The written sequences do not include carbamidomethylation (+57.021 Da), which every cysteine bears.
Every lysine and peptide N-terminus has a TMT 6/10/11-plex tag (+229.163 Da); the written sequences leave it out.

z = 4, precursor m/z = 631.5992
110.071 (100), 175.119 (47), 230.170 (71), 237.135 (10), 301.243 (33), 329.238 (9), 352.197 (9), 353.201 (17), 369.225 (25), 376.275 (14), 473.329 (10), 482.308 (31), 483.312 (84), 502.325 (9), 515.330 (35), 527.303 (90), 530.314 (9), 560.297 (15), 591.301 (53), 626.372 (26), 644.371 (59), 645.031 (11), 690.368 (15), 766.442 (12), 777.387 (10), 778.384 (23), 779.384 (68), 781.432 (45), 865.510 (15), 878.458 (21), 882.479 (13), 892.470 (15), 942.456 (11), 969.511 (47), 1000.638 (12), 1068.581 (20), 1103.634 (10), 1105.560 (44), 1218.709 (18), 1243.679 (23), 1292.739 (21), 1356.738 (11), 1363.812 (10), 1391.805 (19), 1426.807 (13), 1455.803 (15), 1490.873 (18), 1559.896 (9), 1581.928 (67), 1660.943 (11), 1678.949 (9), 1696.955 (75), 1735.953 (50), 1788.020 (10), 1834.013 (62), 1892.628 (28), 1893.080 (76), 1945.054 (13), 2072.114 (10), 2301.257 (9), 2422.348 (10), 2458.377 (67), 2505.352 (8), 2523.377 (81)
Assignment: VM[+15.9949]DVHDGKVVSTHEQVLR (confidence 0.99)
Mods: oxidation on M2 | Theoretical neutral mass: 2522.3681 Da | Mass error: -0.2 ppm | Cleavages seen: 13 of 17
Peak labels: immonium H 110.071 | b3-CH4SO 527.303 | precursor 2523.377 | y13 1696.955 | whole tag 230.170 | y12 1581.928 | y14 1834.013 | y5 644.371 | b3 591.301 | y1 175.119 | y8 969.511 | y6 781.432 | y4 515.330 | a1 301.243 | b4-CH4SO 626.372 | b6-CH4SO 878.458 | b8-CH4SO 1292.739 | y9 1068.581 | b9-CH4SO 1391.805 | b10-CH4SO 1490.873 | b4 690.368 | b9 1455.803 | y7 882.479 | b14-CH4SO 1945.054 | b8 1356.738 | b6 942.456 | y15+++ 645.031 | internal-VH 237.135 | internal-DGK 530.314 | y13-H2O 1678.949 | b1 329.238

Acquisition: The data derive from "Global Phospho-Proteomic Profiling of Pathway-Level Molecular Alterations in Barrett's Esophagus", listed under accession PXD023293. Sample from Homo sapiens. Experimental condition: material: esophageal biopsy; multiplexed: Barrett's esophagus, paired adjacent normal and non-Barrett's control biopsies. Peptides were generated by digestion with trypsin. Run on Q Exactive HF-X. Fragments with a clear isotope pattern were recalculated as singly charged ions.